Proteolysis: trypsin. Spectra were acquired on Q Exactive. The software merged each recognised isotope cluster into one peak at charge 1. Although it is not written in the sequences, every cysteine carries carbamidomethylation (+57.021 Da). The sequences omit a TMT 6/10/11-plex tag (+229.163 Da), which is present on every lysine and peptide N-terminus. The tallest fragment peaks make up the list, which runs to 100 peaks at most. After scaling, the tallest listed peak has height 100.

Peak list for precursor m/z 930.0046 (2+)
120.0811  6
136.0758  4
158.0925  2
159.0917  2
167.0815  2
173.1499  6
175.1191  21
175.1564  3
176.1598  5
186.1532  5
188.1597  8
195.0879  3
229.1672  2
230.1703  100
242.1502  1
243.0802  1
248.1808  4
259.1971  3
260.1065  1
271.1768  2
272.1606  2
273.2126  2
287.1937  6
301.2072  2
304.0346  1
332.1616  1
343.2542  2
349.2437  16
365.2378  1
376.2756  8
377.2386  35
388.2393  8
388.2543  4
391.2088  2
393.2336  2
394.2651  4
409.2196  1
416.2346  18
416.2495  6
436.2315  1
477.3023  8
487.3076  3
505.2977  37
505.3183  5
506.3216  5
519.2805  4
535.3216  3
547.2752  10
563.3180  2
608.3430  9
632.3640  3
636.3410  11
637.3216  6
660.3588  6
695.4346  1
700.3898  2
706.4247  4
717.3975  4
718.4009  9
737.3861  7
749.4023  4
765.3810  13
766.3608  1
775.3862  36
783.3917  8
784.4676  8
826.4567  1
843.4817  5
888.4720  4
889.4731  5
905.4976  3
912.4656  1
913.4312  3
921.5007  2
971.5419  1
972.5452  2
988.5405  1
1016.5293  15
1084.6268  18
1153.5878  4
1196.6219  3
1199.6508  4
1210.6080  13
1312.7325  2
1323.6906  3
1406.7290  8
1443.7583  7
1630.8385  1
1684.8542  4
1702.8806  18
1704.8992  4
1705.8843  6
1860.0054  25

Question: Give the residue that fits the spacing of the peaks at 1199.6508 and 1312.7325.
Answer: Delta = 113.0817; match: leucine or isoleucine (L/I) (residue mass 113.0841).

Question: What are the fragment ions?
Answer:
imm F 120.0811
y1-17 158.0925
y1 175.1191
whole tag 230.1703
a1 259.1971
y2-17 271.1768
internal GLT 272.1606
b1 287.1937
a2 388.2393
internal HGLT 409.2196
b2 416.2346
internal LQHG 436.2315
a3 519.2805
b3 547.2752
a4 632.3640
b4 660.3588
y6 706.4247
b5 775.3862
y7-17 826.4567
y7 843.4817
b6 888.4720
prec-17^2 921.5007
y8 971.5419
a7 988.5405
b7 1016.5293
y9 1084.6268
b8 1153.5878
y10 1199.6508
b9 1210.6080
y11 1312.7325
b10 1323.6906
b11-18 1406.7290

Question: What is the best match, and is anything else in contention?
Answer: GEMLDLQHGLTFLR - very high

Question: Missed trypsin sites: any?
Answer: None were missed.

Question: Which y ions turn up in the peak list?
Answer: y1, y6, y7, y8, y9, y10 and y11.

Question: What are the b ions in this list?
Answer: b1, b2, b3, b4, b5, b6, b7, b8, b9 and b10.